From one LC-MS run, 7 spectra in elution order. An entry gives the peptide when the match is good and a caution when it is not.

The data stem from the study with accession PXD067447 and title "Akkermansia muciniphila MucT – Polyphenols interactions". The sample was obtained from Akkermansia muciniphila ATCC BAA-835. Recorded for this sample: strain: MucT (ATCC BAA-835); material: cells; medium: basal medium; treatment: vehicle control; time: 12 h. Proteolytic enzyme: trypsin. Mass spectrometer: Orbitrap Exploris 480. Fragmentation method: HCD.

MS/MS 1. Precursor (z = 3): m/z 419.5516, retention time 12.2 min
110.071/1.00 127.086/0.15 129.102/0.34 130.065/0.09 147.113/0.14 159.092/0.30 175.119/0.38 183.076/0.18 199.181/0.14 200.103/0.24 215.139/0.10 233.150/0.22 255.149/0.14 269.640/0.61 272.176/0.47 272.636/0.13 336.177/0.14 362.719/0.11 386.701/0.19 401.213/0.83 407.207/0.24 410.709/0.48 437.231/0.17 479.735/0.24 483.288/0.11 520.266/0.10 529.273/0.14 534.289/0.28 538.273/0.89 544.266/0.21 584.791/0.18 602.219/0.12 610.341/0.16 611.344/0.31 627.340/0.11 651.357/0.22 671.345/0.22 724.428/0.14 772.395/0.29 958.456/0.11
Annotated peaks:
  147.113 y1 +K
  534.289 y6
  671.345 y7 +H
  336.177 y7++
  772.395 y8 +T
  386.701 y8++
  529.273 y10++ +VW
  200.103 b2 +AQ
  129.102 y1-H2O
  520.266 y10-H2O++
  584.791 y11-NH3++
  183.076 b2-NH3
  110.071 imm. H
  159.092 imm. W
Peptide call: AQVWTHGGVSSK (very strong, 99%)
Precursor mass error: +1.6 ppm
Cleavages seen: 5 of 11
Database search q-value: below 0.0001
Protein: beta-N-acetylhexosaminidase (Amuc_1032, B2UQX3)
Position in protein: 233-244

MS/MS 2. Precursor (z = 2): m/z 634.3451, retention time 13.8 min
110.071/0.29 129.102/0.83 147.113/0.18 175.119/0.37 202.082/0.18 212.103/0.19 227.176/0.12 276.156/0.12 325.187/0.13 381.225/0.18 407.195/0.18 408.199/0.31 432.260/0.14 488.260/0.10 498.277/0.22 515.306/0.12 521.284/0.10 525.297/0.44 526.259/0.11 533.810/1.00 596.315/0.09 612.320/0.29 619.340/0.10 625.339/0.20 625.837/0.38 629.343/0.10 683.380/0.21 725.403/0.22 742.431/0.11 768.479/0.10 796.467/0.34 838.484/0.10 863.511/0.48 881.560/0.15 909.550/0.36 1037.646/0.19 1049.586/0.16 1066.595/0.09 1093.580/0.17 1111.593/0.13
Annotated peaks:
  175.119 y1 +R
  515.306 y4 +PSR
  629.343 y5 +N
  742.431 y6 +L
  1066.595 y9 +PNL
  533.810 y9++
  202.082 b2 +SN
  526.259 b5 +PNL
  1093.580 b10
  498.277 y4-NH3
  612.320 y5-NH3
  725.403 y6-NH3
  838.484 y7-NH3
  1049.586 y9-NH3
  525.297 y9-NH3++
  625.339 parent-H2O++
  625.837 parent-NH3++
  212.103 internal NP
  227.176 internal LL
  325.187 internal PNL
Peptide call: SNPNLLNPSRR (very strong, 99%)
Precursor mass error: -2.9 ppm
Cleavages seen: 5 of 10
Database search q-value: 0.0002
Protein: Signal recognition particle protein (ffh, B2UPS9)
Position in protein: 387-397

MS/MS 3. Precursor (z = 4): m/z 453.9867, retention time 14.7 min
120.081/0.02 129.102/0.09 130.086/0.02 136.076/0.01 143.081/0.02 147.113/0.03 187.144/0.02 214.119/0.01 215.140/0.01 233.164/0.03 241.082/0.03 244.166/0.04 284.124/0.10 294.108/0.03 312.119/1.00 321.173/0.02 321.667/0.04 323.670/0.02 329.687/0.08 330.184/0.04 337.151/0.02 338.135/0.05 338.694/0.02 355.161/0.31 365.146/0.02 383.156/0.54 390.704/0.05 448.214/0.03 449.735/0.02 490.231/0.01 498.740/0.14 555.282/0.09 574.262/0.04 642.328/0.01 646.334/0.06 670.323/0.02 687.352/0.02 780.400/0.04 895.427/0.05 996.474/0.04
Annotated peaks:
  147.113 y1 +K
  780.400 y6
  390.704 y6++
  895.427 y7 +D
  448.214 y7++
  996.474 y8 +T
  498.740 y8++
  555.282 y9++ +I
  129.102 y1-H2O
  130.086 y1-NH3
  490.231 y8-NH3++
  574.262 b5-NH3
  687.352 b6-NH3
  136.076 imm. Y
Peptide call: QYKNGIITDGERYQK (strong, 90%)
Precursor mass error: +0.6 ppm
Cleavages seen: 5 of 14
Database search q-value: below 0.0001
Protein: DNA-directed RNA polymerase subunit beta' (rpoC, B2UQY1)
Position in protein: 678-692

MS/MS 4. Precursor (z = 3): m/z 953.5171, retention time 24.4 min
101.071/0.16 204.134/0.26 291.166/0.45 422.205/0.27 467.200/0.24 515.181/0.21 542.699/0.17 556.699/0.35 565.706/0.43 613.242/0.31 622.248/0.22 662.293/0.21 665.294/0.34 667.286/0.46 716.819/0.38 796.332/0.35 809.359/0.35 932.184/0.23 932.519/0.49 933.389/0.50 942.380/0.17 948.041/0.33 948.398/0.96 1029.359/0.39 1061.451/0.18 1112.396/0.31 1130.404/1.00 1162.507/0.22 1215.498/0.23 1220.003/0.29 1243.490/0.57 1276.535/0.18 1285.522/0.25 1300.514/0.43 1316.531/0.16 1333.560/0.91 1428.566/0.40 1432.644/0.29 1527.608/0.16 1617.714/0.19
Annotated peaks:
  204.134 y2 +GK
  932.184 parent-CH4SO+++
  932.519 parent-CH4SO+++ M+1
Peptide call: VGNAM[Oxidation]PLKNVPLGTSVHNIEIRPGSGGK (weak, 60%)

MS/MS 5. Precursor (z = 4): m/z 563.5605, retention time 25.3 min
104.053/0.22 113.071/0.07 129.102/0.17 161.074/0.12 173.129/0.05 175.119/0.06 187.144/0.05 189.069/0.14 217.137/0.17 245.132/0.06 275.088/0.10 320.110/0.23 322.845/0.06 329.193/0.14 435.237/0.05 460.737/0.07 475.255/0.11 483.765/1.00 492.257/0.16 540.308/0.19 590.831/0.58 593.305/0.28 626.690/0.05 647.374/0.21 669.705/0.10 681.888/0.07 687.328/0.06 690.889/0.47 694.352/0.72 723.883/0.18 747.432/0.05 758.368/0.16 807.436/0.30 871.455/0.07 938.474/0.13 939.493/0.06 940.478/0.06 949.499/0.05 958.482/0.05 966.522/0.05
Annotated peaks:
  175.119 y1 +R
  435.237 y8++
  966.522 y9 +P
  483.765 y9++
  322.845 y9+++
  540.308 y10++ +I
  590.831 y11++ +T
  647.374 y12++ +L
  690.889 y13++ +S
  747.432 y14++ +L
  687.328 b7
  758.368 b8 +A
  871.455 b9 +L
  958.482 b10 +S
  949.499 y9-NH3
  475.255 y9-NH3++
  681.888 y13-H2O++
  940.478 b10-H2O
Peptide call: SKEGVADALSLTIPTGSGVHRR (strong, 90%)
Precursor mass error: +2.2 ppm
Cleavages seen: 9 of 21
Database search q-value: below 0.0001
Protein: Meso-diaminopimelate D-dehydrogenase (Amuc_0581, B2UPE1)
Position in protein: 154-175
Probable second peptide in the scan: GMMLTTYPGR, 2+, precursor 563.77. Ions: b2 189.069, b3 320.110, y3 329.193, y4 492.257, y5 593.305, y6 694.352, y7 807.436, y8 938.474

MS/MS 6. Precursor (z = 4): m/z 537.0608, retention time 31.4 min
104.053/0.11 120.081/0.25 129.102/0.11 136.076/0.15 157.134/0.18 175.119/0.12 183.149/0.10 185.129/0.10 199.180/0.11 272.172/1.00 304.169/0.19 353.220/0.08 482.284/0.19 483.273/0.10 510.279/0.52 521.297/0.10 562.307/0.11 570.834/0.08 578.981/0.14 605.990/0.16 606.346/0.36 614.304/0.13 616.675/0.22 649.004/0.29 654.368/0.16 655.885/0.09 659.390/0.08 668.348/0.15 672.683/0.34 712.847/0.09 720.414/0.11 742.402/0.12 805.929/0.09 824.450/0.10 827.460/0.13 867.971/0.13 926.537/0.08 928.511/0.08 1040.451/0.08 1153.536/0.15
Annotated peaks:
  175.119 y1 +R
  668.348 y5
  824.450 y14++
  867.971 y15++ +S
  578.981 y15+++
  616.675 y16+++ +L
  654.368 y17+++ +I
  185.129 b2 +AL
  482.284 b9-H2O++
  157.134 a2
Peptide call: ALILSPTRELAAQIHENIR (strong, 90%)
Precursor mass error: +3.5 ppm
Cleavages seen: 6 of 18
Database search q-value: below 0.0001
Protein: DEAD-box ATP-dependent RNA helicase RhpA (Amuc_0015, B2UL73)
Position in protein: 80-98

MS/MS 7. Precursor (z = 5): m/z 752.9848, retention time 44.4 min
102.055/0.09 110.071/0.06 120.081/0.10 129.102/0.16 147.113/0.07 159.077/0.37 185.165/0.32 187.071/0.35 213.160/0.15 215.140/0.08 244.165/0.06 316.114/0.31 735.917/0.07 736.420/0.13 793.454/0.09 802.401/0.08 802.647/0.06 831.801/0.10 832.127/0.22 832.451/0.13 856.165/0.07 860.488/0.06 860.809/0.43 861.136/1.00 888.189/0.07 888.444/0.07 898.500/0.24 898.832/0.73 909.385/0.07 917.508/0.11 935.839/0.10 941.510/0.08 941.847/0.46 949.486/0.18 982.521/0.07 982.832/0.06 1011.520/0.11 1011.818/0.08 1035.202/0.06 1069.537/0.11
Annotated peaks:
  147.113 y1 +K
  244.165 y2 +P
  213.160 b2 +VL
  129.102 y1-H2O
  917.508 y17-H2O++
  982.521 y18-NH3++
  185.165 a2
  102.055 imm. E
  110.071 imm. H
  120.081 imm. F
Peptide call: VLEDVCASVAEYMKNQEFAKTPGVHLEGPFINPK (weak, 60%)